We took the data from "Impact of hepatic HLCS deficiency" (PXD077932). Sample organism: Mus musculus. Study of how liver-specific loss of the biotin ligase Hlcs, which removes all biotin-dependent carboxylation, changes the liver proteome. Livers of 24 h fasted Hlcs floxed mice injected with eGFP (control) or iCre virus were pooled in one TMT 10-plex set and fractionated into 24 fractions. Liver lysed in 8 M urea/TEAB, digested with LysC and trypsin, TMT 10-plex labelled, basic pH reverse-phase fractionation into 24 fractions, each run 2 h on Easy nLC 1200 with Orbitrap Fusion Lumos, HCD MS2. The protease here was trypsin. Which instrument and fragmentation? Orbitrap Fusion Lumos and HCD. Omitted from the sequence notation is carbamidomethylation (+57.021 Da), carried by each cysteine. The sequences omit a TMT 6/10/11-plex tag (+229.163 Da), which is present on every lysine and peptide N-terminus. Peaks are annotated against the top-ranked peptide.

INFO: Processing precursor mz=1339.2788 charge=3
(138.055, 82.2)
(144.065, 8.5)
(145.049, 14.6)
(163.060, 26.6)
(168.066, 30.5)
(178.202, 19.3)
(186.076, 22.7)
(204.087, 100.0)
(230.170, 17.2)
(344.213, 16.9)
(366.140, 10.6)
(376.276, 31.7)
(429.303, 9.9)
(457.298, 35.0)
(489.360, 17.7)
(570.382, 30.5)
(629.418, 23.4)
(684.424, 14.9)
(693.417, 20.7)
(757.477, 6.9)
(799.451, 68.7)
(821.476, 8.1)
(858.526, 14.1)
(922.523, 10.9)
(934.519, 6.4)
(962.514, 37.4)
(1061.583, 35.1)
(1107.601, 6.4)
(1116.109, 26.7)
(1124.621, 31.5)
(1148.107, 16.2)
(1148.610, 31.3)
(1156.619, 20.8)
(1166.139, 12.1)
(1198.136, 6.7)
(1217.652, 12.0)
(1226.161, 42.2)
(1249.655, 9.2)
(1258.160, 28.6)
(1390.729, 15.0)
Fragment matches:
y1 +K: 376.276
y2 +I: 489.360
y4 +GM[Oxidation]: 693.417
y5 +Q: 821.476
y6 +T: 922.523
b1 +N: 344.213
b2 +L: 457.298
b3 +I: 570.382
b4 +N: 684.424
b5 +D: 799.451
b6 +Y: 962.514
b7 +V: 1061.583
b8 +S: 1148.610
y4-CH4SO: 629.418
y5-CH4SO: 757.477
y6-CH4SO: 858.526
a2: 429.303
a6: 934.519
ox HexNAc fragment: 138.055
ox HexNAc fragment: 144.065
ox HexNAc-2H2O: 168.066
ox HexNAc-H2O: 186.076
ox HexNAc: 204.087
ox HexHexNAc: 366.140
Y0 2+: 1156.619
Y1 2+: 1258.160
tag ion: 230.170
Call: NLINDYVSN[Glycan:HexNAc2Hex8]QTQGM[Oxidation]IK at M+1 (prob. 0.90)
Mods: an N-glycan of composition HexNAc2Hex8 on N9 and oxidation on M14
Residues the ladder does not order: N9-Q10, G13-M14